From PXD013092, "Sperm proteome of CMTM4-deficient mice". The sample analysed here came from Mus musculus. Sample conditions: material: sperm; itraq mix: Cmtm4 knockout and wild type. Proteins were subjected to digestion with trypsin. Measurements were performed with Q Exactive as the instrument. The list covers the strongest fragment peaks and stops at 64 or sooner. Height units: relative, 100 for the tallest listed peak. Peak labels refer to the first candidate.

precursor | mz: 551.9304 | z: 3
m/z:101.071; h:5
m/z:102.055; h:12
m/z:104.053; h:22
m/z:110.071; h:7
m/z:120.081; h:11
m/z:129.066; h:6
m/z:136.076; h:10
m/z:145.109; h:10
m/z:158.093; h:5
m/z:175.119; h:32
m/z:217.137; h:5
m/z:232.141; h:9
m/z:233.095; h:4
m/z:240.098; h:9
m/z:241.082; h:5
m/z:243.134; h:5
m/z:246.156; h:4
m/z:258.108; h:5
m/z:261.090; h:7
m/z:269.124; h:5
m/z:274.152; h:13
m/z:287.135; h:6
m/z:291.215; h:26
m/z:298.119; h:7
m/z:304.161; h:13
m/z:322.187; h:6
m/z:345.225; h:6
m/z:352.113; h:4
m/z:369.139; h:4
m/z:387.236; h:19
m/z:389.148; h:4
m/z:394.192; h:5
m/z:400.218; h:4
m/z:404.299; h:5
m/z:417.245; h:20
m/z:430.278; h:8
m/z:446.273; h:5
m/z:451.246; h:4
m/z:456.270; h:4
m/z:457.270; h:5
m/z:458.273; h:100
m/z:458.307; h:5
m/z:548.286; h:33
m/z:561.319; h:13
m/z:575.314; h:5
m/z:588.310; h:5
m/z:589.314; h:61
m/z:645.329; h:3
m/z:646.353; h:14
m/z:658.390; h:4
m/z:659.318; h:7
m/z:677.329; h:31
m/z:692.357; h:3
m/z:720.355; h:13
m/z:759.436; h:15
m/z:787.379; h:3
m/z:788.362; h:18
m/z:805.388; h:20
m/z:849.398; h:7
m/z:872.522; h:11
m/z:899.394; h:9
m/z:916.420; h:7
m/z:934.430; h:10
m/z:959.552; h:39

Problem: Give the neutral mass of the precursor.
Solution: 1652.769 Da, from (m/z − 1.00728) × 3.

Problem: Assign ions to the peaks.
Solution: 175.119 (y(1)) | 304.161 (y(2)) | 417.245 (y(3)) | 548.286 (y(4)) | 677.329 (y(5)) | 805.388 (y(6)) | 934.430 (y(7)) | 274.152 (b(1)) | 387.236 (b(2)) | 458.273 (b(3)) | 589.314 (b(4)) | 720.355 (b(5)) | 849.398 (b(6)) | 158.093 (y(1)-NH3) | 287.135 (y(2)-NH3) | 400.218 (y(3)-NH3) | 659.318 (y(5)-H2O) | 787.379 (y(6)-H2O) | 788.362 (y(6)-NH3) | 394.192 (y(6)-H2O++) | 916.420 (y(7)-H2O) | 246.156 (a(1)) | 430.278 (a(3)) | 561.319 (a(4)) | 692.357 (a(5)) | 233.095 (internal-ME-CO) | 240.098 (internal-EQ-H2O) | 243.134 (internal-LE) | 258.108 (internal-EQ) | 261.090 (internal-ME) | 389.148 (internal-MEQ) | 101.071 (immonium Q) | 102.055 (immonium E) | 104.053 (immonium M) | 145.109 (tag ion)

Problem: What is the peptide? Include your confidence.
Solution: (+144.10)-ELAMMEQEMLER - very strong

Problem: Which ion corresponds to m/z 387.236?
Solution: Peak at m/z 387.236, assigned b(2): the first 2 residues (EL), charge 1+.

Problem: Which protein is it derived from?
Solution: DPY30 domain-containing protein 1 (Dydc1, Q9D9T0), residues 62 to 73.

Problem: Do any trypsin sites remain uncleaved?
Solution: No, none.

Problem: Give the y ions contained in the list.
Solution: y1, y2, y3, y4, y5, y6 and y7.